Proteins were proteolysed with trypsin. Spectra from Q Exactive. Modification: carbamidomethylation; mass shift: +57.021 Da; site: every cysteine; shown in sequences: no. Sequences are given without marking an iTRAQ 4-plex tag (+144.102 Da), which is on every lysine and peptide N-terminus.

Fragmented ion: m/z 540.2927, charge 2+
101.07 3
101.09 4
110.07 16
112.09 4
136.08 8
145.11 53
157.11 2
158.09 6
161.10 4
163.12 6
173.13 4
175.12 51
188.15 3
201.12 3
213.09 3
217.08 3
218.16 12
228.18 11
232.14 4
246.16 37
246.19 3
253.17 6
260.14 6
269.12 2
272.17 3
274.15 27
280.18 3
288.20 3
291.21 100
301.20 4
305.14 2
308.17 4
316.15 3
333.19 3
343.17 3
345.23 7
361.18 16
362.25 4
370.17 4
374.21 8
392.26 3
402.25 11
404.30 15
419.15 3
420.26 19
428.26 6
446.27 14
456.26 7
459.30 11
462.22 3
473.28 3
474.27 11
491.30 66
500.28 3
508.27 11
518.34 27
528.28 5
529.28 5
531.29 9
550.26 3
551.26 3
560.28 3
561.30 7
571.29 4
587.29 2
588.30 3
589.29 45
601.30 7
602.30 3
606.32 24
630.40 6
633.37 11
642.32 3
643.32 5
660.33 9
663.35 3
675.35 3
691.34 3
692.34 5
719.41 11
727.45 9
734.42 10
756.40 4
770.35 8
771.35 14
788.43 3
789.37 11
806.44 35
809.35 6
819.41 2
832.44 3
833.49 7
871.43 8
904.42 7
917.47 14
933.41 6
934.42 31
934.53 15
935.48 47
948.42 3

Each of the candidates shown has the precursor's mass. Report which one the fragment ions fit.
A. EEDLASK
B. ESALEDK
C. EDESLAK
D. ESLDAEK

Answer: D

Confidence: 0.99
Matched peaks: cleaved tag = 145.11, SL-CO internal = 173.13, SL internal = 201.12, a1 = 246.16, b1 = 274.15, y1 = 291.21, SLD internal = 316.15, a2 = 333.19, b2-H2O = 343.17, b2 = 361.18, y2-H2O = 402.25, y2 = 420.26, a3 = 446.27, b3-H2O = 456.26, y3-H2O = 473.28, b3 = 474.27, y3 = 491.30, parent-H2O 2+ = 531.29, a4 = 561.30, b4-H2O = 571.29, b4 = 589.29, y4 = 606.32, b5-H2O = 642.32, b5 = 660.33, y5 = 719.41, y6-H2O = 788.43, b6 = 789.37, y6 = 806.44